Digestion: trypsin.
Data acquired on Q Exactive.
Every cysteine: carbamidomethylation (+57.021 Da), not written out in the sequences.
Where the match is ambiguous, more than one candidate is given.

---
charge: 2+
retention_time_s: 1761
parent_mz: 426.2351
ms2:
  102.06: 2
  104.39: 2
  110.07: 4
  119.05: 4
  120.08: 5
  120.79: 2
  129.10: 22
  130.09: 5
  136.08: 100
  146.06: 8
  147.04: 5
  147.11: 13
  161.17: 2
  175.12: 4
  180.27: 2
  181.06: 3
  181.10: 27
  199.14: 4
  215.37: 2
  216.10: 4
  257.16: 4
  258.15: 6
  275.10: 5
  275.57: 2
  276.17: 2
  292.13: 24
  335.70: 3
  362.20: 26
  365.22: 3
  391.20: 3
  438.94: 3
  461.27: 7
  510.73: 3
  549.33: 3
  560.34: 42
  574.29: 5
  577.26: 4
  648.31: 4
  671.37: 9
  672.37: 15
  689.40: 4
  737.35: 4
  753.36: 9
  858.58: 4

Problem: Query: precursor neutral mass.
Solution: Taking the proton mass 1.00728 off the m/z and then multiplying by 2 gives 850.456 Da.

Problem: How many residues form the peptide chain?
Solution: Its length is 7 residues.

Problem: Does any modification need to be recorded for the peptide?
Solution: No modifications to list.

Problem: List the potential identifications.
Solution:
1. YQVVSQK | fairly confident

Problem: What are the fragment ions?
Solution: 147.11 y1, 362.20 y3, 461.27 y4, 560.34 y5, 292.13 b2, 391.20 b3, 129.10 y1-H2O, 130.09 y1-NH3, 257.16 y2-H2O, 258.15 y2-NH3, 671.37 y6-NH3, 335.70 y6-H2O(2+), 275.10 b2-NH3, 199.14 int. VV, 216.10 int. SQ, 136.08 imm. Y

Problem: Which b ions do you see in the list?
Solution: b2 and b3.

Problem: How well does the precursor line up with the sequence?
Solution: The calculated m/z comes out at 426.2347, for an error of +0.9 ppm.